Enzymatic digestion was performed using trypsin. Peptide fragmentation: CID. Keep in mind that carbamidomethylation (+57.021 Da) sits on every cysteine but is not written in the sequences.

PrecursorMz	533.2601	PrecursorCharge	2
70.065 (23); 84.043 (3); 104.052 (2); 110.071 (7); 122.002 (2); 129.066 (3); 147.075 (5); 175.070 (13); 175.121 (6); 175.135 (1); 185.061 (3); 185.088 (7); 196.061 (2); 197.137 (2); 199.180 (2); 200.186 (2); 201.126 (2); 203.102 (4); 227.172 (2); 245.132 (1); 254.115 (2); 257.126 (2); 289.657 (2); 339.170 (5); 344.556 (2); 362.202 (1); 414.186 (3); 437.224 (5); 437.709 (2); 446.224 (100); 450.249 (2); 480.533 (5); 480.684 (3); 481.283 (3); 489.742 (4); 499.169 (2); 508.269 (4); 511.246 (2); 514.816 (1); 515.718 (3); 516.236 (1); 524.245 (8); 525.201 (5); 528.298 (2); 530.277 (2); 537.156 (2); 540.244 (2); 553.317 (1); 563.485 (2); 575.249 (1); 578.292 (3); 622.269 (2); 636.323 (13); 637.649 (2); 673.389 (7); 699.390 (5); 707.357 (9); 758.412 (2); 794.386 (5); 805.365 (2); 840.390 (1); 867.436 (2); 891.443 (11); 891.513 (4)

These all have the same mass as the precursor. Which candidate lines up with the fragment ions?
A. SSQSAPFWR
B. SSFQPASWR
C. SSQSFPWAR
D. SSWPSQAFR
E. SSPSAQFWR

It is E, SSPSAQFWR.

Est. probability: 99%
Peak assignments: y7^2 446.224; immonium P 70.065; b2 175.070; y4 636.323; y7 891.443; y5 707.357; p-H2O^2 524.245; y1 175.121; y7-H2O^2 437.224; y6 794.386; a2 147.075; y8^2 489.742; y3 508.269; immonium Q-NH3 84.043; b3-H2O 254.115; b6-H2O 540.244; y7-NH3^2 437.709